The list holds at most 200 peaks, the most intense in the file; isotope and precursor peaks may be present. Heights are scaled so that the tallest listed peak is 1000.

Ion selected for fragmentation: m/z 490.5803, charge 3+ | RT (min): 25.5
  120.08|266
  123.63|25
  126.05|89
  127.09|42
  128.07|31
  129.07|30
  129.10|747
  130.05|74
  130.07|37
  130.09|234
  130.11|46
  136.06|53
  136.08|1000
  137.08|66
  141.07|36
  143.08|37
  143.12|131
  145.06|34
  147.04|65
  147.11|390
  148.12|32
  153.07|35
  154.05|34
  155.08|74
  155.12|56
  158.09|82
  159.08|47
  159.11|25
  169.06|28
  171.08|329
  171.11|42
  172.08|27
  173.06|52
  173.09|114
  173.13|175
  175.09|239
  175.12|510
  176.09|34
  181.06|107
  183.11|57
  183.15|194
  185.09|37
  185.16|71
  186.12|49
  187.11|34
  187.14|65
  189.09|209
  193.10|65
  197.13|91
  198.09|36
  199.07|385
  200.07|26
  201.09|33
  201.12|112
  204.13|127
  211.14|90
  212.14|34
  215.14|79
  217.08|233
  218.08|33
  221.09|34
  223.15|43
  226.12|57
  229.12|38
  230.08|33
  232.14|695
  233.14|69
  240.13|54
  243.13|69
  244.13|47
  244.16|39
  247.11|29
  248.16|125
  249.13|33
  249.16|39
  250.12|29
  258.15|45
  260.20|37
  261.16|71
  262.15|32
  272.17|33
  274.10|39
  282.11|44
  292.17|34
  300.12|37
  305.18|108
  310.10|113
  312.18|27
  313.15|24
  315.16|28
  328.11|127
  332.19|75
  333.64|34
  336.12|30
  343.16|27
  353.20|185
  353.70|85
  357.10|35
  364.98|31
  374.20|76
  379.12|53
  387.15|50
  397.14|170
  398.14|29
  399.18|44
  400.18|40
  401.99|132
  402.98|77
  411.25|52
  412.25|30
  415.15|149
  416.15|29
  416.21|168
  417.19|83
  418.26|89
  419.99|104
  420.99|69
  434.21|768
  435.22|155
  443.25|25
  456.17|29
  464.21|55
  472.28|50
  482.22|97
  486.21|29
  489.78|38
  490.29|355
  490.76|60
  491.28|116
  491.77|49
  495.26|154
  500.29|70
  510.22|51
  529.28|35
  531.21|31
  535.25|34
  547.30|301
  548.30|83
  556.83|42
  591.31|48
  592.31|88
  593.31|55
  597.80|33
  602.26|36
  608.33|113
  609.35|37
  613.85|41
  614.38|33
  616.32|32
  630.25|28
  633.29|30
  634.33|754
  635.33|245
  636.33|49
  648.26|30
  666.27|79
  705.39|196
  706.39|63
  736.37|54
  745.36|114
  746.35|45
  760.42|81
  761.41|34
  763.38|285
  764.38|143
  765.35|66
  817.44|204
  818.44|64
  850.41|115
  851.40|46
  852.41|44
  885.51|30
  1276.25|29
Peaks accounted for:
| m/z | ion |
|---|---|
| 147.11 | y(1) |
| 261.16 | y(2) |
| 332.19 | y(3) |
| 495.26 | y(4) |
| 608.33 | y(5) |
| 705.39 | y(6) |
| 353.20 | y(6)++ |
| 292.17 | b(2) |
| 464.21 | b(4) |
| 666.27 | b(6) |
| 333.64 | b(6)++ |
| 129.10 | y(1)-H2O |
| 130.09 | y(1)-NH3 |
| 244.13 | y(2)-NH3 |
| 591.31 | y(5)-NH3 |
| 648.26 | b(6)-H2O |
| 136.08 | Imm-Y |
| 137.08 | Imm-Y 13C |
| 148.12 | y(1) 13C |
| 353.70 | y(6)++ 13C |
| 706.39 | y(6) 13C |
Best hit: YKDGDSVPLYANK
Match probability: 0.99
Theoretical neutral mass: 1468.7198 Da
Precursor error: -0.5 ppm
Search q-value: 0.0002
Probable second peptide in the scan: YGDNIITGK, 2+, precursor 490.76. Ions: y(2) 204.13, b(2) 221.09, y(3) 305.18, b(3) 336.12, y(4) 418.26, y(7) 760.42, y(8) 817.44

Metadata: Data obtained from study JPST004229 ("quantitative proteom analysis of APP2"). The sample was taken from Arabidopsis thaliana. Peptides were produced with trypsin as the protease. Acquired on Orbitrap Exploris 480 with HCD.